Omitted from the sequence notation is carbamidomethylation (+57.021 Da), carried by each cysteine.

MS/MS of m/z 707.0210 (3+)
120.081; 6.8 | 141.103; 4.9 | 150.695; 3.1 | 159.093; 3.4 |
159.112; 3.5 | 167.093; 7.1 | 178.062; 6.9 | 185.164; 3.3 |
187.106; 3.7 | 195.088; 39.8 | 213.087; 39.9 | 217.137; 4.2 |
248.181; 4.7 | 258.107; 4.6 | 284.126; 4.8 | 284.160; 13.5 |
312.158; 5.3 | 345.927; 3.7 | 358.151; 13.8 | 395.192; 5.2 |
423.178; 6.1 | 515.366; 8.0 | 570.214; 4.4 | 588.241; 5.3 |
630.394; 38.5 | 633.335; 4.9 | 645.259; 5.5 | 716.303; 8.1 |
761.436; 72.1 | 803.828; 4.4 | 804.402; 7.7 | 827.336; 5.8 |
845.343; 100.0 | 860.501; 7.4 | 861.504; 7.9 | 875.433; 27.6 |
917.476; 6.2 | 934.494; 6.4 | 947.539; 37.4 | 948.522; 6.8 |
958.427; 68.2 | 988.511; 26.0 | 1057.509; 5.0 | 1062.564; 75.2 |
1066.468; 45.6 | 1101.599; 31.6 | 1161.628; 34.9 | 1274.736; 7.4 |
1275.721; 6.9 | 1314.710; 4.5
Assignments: 159.11 [internal SV-CO]; 167.09 [a2]; 187.11 [internal SV]; 195.09 [b2]; 258.11 [internal EGA]; 358.15 [b3]; 423.18 [b8++]; 515.37 [y4]; 588.24 [b5]; 630.39 [y5]; 645.26 [b6]; 716.30 [b7]; 761.44 [y6]; 827.34 [b8-H2O]; 845.34 [b8]; 860.50 [y7]; 861.50 [y7 M+1]; 947.54 [y8]; 958.43 [b9]; 1057.51 [b10]; 1062.56 [y9]; 1161.63 [y10]
Peptide candidates:
#1 GHYTEGAELVDSVMDVIRK: 0.99
Mods: none
Molecular formula: C91H147N25O31S
Precursor mass error: -0.2 ppm
Explained intensity: 65%
Bonds covered: 13 of 18
Protein match: Tubulin beta chain (LOC113508948, A0A7E5X5Y1)
Species: Trichoplusia ni
Precursor neutral mass: 2118.041 Da
Residues whose order the peaks leave open: G1-H2, T4-E5, V16-K19

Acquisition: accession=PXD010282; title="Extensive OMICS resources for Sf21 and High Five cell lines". Species in the dataset: Spodoptera frugiperda and Trichoplusia ni. Recorded for this sample: strain: High Five; material: cells; extract: tryptic peptides, high pH reversed-phase prefractionated; method: MaxQuant Andromeda peak list, HCD FTMS. Protein digestion was performed with trypsin. These are deconvoluted peaks, so an ion of higher charge, the precursor included, can appear at its 1+ m/z.